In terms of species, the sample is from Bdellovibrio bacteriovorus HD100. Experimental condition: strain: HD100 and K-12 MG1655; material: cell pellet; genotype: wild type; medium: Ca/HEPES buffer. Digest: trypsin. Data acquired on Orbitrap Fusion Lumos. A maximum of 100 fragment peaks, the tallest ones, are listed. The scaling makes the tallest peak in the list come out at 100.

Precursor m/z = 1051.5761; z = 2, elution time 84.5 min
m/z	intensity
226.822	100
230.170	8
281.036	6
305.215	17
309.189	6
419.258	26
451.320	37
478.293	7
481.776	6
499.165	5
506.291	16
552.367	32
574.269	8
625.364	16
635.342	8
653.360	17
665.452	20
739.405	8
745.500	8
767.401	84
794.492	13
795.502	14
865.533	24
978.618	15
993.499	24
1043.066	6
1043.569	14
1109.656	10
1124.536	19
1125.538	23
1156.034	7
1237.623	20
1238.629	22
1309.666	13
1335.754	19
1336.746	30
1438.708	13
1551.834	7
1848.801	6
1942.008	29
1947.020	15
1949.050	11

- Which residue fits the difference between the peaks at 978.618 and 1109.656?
  It works out to 131.038, which fits methionine (M) (residue mass 131.040).

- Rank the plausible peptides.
  - (tmtpro)-NSFNPEMIAELTK(tmtpro) (99%)

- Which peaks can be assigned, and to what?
  767.401 b4; 451.320 y1; 552.367 y2; 1336.746 y9+i; 419.258 b1; 993.499 b6; 865.533 y5; 1125.538 b7+i; 1238.629 b8+i; 1237.623 b8; 665.452 y3; 1335.754 y9; 1124.536 b7; 305.215 cleaved tag; 653.360 b3; 625.364 a3; 506.291 b2; 978.618 y6; 1043.569 precursor-17(2+)+i; 794.492 y4; 1109.656 y7; 739.405 a4; 635.342 b3-18; 478.293 a2; 1043.066 precursor-17(2+)